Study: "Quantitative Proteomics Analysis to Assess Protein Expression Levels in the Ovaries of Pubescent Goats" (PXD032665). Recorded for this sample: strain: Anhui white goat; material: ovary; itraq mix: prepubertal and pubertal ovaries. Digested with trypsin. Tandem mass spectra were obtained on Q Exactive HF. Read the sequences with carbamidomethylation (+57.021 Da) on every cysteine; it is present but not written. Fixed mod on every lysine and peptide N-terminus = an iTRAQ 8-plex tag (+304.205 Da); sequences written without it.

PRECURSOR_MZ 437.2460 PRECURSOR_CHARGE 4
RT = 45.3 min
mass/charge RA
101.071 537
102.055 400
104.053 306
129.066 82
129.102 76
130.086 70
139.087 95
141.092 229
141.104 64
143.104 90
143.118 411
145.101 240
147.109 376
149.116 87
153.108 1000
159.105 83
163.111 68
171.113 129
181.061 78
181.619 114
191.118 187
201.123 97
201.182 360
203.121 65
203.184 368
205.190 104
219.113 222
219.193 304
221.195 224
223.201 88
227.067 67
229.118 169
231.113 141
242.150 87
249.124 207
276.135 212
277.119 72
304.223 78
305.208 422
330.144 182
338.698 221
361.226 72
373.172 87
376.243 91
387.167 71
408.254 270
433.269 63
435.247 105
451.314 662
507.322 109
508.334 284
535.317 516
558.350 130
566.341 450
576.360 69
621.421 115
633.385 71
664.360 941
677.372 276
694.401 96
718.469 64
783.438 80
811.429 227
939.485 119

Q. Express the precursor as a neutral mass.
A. It is 1744.955 Da, since (m/z − 1.00728) × 4 gives that value.

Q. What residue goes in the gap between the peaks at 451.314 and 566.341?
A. That is a gap of 115.027, so it matches aspartate (D) (residue mass 115.027).

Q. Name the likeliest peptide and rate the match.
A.
  MVEFAGLQDK	0.99

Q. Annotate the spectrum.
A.
  664.360 b3
  451.314 y1
  101.071 imm(Q)
  535.317 b2
  566.341 y2
  305.208 whole tag
  102.055 imm(E)
  104.053 imm(M)
  677.372 y3-NH3
  408.254 a1
  811.429 b4
  338.698 y3-H2O(2+)
  276.135 int. FAG
  939.485 b6
  507.322 a2
  694.401 y3
  242.150 int. AGL
  783.438 a4

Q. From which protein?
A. Catechol O-methyltransferase (A0A8C2S393), residues 252 to 261 (shared; other genes: 1).

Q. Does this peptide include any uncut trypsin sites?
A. No missed sites.